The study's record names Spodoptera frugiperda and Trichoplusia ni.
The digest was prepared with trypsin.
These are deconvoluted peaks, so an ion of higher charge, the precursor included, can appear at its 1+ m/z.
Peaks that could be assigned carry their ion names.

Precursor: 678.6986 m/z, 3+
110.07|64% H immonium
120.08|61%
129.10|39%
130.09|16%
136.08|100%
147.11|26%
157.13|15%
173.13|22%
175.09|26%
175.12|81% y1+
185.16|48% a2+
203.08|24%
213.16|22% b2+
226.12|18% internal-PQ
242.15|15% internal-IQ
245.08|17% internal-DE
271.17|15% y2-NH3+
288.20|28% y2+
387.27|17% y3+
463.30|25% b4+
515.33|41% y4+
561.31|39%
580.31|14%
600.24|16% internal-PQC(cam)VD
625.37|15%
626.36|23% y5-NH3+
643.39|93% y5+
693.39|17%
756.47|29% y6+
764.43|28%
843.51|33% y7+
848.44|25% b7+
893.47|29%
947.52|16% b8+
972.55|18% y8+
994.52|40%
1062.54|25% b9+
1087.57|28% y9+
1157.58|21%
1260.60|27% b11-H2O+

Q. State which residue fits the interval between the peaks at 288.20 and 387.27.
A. The match is valine (V): gap 99.07, residue mass 99.07.

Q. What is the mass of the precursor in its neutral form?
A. 2033.074 Da [(m/z − 1.00728) × 3].

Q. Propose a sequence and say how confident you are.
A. LVLHPQC(cam)VDESIQQVLR - 0.99

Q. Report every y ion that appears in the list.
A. y1, y2, y3, y4, y5, y6, y7, y8 and y9.

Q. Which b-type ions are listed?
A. b2, b4, b7, b8 and b9.